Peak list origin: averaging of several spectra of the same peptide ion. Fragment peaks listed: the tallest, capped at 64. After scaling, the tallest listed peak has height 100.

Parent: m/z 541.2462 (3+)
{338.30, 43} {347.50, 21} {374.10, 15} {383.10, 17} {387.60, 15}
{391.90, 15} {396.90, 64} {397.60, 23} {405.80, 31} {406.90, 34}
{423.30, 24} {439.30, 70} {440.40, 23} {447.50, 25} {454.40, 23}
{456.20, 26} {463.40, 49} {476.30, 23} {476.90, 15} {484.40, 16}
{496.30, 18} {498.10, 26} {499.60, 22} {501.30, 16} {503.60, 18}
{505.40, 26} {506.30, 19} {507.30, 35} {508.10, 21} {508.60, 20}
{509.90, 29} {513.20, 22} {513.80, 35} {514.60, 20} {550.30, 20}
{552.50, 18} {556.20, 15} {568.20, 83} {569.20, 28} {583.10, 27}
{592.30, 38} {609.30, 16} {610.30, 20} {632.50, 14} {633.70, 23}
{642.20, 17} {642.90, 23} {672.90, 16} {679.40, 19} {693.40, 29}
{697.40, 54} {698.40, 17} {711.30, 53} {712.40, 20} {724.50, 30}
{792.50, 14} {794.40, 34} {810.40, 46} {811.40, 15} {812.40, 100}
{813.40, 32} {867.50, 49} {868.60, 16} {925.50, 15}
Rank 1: WHQSATVDEETYR [99%]
Monoisotopic mass: 1620.7168 Da | Source protein: 2-oxoadipate dioxygenase/decarboxylase (ydcJ, P76097) | Protein's organism: Escherichia coli | Order not shown by the fragments: W1-A5
Fragment matches: y2 338.30 | y3 439.30 | y4 568.20 | y5 697.40 | y6 812.40 | y6^2 406.90 | y7^2 456.20 | b5 610.30 | b6 711.30 | b7 810.40 | b7^2 405.80 | b8 925.50 | b8^2 463.40 | b11^2 642.90 | b12^2 724.50 | y4-18 550.30 | y5-18 679.40 | b6-18 693.40 | b7-18^2 396.90 | b10^2 or b5-18 592.30 | y3 M+1 440.40 | y4 M+1 569.20 | y5 M+1 698.40 | b6 M+1 712.40 | b7 M+1 811.40 | y6 M+1 813.40

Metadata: Taxon: Escherichia coli. The data were collected using CID fragmentation. MS2 resolution: low (0.5 m/z tolerance).